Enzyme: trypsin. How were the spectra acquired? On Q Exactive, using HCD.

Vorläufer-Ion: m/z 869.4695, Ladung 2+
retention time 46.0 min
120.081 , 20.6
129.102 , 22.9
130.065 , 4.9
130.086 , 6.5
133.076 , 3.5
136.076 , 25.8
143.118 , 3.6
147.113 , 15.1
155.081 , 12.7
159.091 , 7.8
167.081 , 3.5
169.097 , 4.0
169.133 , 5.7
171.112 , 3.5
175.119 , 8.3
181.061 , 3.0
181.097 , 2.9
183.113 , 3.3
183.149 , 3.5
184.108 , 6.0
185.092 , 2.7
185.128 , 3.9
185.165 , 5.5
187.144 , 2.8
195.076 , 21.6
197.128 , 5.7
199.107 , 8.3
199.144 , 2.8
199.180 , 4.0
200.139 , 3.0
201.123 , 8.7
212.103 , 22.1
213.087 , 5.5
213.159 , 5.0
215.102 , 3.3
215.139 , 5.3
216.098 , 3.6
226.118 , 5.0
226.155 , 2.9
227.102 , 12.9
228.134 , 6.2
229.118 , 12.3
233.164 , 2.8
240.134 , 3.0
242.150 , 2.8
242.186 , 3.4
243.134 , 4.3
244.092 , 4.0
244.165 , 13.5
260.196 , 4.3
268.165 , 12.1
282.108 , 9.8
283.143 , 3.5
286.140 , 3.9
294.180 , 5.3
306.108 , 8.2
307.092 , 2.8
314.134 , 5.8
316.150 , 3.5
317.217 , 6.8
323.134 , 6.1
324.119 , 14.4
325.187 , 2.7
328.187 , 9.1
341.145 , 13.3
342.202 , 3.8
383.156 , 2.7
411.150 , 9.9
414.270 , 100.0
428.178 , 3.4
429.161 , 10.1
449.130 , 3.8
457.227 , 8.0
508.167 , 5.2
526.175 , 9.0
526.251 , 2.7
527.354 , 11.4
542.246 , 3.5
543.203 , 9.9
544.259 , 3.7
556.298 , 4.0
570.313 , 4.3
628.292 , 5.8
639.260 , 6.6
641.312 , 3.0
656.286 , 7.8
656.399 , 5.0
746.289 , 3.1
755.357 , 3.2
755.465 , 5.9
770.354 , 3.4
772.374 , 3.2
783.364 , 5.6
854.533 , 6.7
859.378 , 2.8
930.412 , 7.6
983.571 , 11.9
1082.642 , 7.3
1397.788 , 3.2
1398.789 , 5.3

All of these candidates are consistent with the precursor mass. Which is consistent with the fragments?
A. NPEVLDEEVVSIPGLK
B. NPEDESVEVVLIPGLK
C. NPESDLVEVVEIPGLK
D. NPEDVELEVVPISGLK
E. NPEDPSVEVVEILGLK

Choose C, NPESDLVEVVEIPGLK. How many b and y ions does each candidate match? 8 for A, 8 for B, 17 for C, 6 for D and 6 for E.

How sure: confident
Fragment matches: 129.102 y1-H2O | 130.086 y1-NH3 | 143.118 internal GL-CO | 147.113 y1 | 155.081 internal PG | 171.112 internal GL | 184.108 a2 | 185.165 internal LV-CO | 195.076 b2-NH3 | 199.107 internal PE-CO | 199.144 internal VV | 201.123 internal DL-CO | 212.103 b2 | 213.159 internal LV | 215.139 internal EI-CO | 227.102 internal PE | 229.118 internal DL | 242.186 y2-H2O | 243.134 internal EI | 260.196 y2 | 268.165 internal IPG | 314.134 internal PES | 316.150 internal SDL | 317.217 y3 | 323.134 b3-H2O | 324.119 b3-NH3 | 328.187 internal DLV | 341.145 b3 | 342.202 internal LVE | 411.150 b4-NH3 | 414.270 y4 | 428.178 b4 | 429.161 internal PESD | 457.227 internal DLVE | 526.175 b5-NH3 | 527.354 y5 | 542.246 internal PESDL | 543.203 b5 | 628.292 a6 | 639.260 b6-NH3 | 641.312 internal PESDLV | 656.286 b6 | 656.399 y6 | 755.357 b7 | 755.465 y7 | 854.533 y8 | 983.571 y9 | 1082.642 y10 | 1397.788 y13 | 1398.789 y13 M+1